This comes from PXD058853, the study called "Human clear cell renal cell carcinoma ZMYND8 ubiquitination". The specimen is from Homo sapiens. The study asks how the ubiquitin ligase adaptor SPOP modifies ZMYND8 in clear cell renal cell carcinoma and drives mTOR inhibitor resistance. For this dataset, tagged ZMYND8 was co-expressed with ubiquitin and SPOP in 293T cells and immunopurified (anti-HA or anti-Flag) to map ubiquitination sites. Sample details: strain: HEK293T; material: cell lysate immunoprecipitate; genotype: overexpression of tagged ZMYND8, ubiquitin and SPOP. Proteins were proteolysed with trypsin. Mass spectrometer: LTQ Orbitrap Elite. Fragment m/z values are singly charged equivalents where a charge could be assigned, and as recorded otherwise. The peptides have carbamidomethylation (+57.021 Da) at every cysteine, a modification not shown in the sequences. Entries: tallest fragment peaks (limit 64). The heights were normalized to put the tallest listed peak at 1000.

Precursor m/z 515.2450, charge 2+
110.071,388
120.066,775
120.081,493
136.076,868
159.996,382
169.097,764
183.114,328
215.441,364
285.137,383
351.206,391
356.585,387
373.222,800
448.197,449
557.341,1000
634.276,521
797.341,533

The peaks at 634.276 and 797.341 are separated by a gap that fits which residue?
The observed gap, 163.065, agrees with the residue mass of tyrosine (Y), 163.063.

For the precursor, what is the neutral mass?
Applying (m/z − 1.00728) × 2 yields 1028.475 Da.

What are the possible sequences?
HFYWYLT
Probability correct: 99%

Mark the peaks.
110.071: imm(H)
120.066: y1
120.081: imm(F)
136.076: imm(Y)
285.137: b2
448.197: b3
634.276: b4
797.341: b5

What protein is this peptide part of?
Plectin (PLEC, Q15149), residues 69 to 75 (not unique: other genes encoding it, 2).

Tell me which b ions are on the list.
b2, b3, b4 and b5.